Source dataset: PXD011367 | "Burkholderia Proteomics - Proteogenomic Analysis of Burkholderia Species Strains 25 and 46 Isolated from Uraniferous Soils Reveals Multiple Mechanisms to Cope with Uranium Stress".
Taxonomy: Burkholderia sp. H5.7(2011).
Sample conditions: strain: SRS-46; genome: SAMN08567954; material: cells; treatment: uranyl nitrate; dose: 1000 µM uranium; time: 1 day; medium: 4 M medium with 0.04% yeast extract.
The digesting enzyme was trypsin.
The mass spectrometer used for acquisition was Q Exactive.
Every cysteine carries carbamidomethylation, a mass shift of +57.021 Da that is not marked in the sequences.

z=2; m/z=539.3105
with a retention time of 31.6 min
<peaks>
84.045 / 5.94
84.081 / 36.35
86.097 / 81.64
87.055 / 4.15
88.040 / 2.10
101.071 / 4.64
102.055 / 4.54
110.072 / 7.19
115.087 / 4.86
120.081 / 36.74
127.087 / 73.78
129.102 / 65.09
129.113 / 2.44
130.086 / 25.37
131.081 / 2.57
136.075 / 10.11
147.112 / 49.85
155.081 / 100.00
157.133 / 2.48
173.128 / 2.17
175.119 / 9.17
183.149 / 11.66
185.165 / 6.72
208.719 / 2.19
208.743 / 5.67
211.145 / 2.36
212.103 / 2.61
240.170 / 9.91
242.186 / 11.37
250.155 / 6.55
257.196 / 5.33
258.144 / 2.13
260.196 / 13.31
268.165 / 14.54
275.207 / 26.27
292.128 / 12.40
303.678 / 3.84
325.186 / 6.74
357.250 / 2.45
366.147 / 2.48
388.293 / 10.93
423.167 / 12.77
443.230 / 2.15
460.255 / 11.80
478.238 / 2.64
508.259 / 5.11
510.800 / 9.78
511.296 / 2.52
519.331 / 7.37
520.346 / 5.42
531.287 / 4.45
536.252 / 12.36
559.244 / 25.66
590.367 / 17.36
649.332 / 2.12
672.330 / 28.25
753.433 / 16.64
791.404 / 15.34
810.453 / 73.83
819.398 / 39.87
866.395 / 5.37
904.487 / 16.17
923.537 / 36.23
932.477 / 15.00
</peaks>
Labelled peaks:
- 155.081: b2
- 86.097: immonium L/I
- 810.453: y7
- 127.087: a2
- 129.102: y1-H2O
- 147.112: y1
- 84.081: immonium K-NH3
- 923.537: y8
- 275.207: y2
- 130.086: y1-NH3
- 590.367: y5
- 753.433: y6
- 268.165: b3
- 423.167: internal GYAM
- 292.128: internal GYA
- 183.149: internal PL-CO
- 242.186: internal IK
- 388.293: y3
- 136.075: immonium Y
- 240.170: a3
- 510.800: y9++
- 519.331: y4
- 325.186: b4
- 250.155: b3-H2O
- 257.196: y2-H2O
- 366.147: internal YAM
- 211.145: internal PL
Rank 1: GPLGYAMIKK
ID confidence: 99%
Mods: none
Formula: C50H84N12O12S
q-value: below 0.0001
Observed mass: 1076.606 Da
Probably co-isolated: REGTDLFLK (2+), giving y2 260.196, y4 520.346, b5 559.244, b6 672.330, b7 819.398, b8 932.477